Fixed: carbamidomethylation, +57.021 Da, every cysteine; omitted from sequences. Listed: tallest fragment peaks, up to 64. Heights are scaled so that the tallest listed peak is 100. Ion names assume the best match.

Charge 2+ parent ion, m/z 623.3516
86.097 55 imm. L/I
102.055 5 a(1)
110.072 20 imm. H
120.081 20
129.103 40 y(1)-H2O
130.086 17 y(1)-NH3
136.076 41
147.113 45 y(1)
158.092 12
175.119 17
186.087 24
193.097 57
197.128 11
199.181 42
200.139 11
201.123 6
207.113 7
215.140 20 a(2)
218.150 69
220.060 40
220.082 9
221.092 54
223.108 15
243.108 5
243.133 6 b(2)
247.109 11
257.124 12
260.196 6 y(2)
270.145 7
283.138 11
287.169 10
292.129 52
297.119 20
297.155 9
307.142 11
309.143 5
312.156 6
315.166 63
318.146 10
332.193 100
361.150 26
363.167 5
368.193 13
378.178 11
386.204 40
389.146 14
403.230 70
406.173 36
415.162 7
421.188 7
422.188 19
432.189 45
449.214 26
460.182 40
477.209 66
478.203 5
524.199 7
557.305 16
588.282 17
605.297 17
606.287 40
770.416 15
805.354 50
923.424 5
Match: ELNEHLIHIK (prob. 50%)
Precursor neutral mass: 1244.689 Da

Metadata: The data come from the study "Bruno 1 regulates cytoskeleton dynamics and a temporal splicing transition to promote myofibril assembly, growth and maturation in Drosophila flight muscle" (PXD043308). The sample was taken from Drosophila melanogaster. Sample details: material: flight muscle. Proteins were proteolysed with trypsin. The fragmentation method was HCD, and the measurements were made on Q Exactive HF.